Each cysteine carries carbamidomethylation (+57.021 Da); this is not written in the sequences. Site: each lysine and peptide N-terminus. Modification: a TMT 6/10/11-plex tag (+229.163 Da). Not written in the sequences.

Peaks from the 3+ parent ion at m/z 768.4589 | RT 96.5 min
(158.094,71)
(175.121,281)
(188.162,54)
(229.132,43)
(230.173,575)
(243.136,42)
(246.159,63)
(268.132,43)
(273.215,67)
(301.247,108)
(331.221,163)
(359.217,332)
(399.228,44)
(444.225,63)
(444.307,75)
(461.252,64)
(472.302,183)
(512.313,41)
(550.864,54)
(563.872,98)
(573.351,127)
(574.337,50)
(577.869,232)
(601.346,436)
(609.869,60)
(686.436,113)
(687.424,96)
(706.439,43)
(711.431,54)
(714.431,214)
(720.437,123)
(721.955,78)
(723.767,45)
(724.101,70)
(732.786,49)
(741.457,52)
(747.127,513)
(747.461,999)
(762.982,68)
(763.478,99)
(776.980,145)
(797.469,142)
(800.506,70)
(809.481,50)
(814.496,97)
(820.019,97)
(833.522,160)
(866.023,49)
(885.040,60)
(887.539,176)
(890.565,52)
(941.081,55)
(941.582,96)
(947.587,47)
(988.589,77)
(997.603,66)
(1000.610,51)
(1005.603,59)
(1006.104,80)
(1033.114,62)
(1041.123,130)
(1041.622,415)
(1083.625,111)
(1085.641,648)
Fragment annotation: 175.121 (y1), 246.159 (y2), 461.252 (y4), 574.337 (y5), 687.424 (y6), 800.506 (y7), 887.539 (y8), 988.589 (y9), 1085.641 (y10), 721.955 (y11^2), 359.217 (b1), 472.302 (b2), 601.346 (b3), 714.431 (b4), 609.869 (b6^2), 158.094 (y1-NH3), 229.132 (y2-NH3), 444.225 (y4-NH3), 797.469 (b5-CH4SO), 331.221 (a1), 444.307 (a2), 573.351 (a3), 686.436 (a4), 747.127 (precursor-CH4SO^3), 399.228 (internal-PTSI), 512.313 (internal-PTSIL), 230.173 (intact tag), 747.461 (precursor-CH4SO^3 isotope)
Leading candidate: ELELM[Oxidation]KPTSILINTAR
Confidence: 0.99
Alternative assignments: none close
PTMs: oxidation on M5
Matched intensity: 65%
Cleavages seen: 14 of 15
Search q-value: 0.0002
Protein match: Glyoxylate/hydroxypyruvate reductase B (Dhaf_2820, B8FXC5)
Residues: 229-244
Observed mass: 2302.355 Da
Residues the ladder does not order: N13-T14

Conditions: The material is from Desulfitobacterium hafniense DCB-2. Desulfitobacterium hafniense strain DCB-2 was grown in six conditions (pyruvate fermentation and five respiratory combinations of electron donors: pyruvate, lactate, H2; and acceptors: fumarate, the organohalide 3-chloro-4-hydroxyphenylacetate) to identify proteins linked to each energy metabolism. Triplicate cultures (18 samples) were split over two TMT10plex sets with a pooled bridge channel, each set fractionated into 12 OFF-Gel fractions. Sample conditions: strain: DCB-2; material: cells; extract: OFF-Gel peptide fraction; fraction: 07. Peptides were generated by digestion with trypsin. The measurements used Orbitrap Fusion Lumos as the mass spectrometer and HCD for fragmentation.